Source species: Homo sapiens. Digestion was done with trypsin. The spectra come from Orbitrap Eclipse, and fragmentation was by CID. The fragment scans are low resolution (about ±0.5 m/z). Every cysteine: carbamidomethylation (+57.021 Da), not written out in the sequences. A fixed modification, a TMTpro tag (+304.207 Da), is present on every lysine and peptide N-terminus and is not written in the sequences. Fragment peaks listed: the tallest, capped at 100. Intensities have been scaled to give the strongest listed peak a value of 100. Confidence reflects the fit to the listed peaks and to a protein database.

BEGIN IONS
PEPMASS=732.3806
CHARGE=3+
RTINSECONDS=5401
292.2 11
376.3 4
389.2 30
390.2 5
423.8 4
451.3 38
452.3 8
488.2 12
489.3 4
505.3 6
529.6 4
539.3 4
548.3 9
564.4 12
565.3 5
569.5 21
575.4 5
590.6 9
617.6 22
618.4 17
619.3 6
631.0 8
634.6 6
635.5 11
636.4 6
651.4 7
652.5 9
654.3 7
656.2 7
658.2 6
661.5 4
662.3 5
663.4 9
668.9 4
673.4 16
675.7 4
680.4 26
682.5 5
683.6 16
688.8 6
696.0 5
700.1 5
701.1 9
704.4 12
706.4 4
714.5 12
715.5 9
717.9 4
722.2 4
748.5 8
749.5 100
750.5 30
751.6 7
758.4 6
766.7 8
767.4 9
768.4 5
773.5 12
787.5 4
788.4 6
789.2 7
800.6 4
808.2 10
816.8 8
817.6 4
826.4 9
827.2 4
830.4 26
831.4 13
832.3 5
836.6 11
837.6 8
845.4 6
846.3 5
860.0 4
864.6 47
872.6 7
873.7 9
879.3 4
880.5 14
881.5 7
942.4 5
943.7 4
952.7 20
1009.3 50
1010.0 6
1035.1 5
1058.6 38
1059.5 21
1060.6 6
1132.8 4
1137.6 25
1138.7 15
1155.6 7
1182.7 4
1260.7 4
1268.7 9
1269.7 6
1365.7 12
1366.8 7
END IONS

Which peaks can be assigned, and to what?
292.2: y(2)
488.2: y(4)
575.4: y(5)
662.3: y(6)
830.4: y(8)
1058.6: y(10)
749.5: b(4)
1137.6: b(7)
569.5: b(7)^2+
1365.7: b(9)
683.6: b(9)^2+
767.4: b(11)^2+
952.7: b(15)^2+
1009.3: b(16)^2+
376.3: a(1)
489.3: y(4) isotope
750.5: b(4) isotope
831.4: y(8) isotope
1059.5: y(10) isotope
1138.7: b(7) isotope
1366.8: b(9) isotope

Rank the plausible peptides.
VMTIPYQPMPASSPVIC (secure, 99%)

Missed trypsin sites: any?
Zero missed sites.

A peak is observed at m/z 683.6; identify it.
The ion b(9)^2+ accounts for m/z 683.6: the first 9 residues (VMTIPYQPM), charge 2+.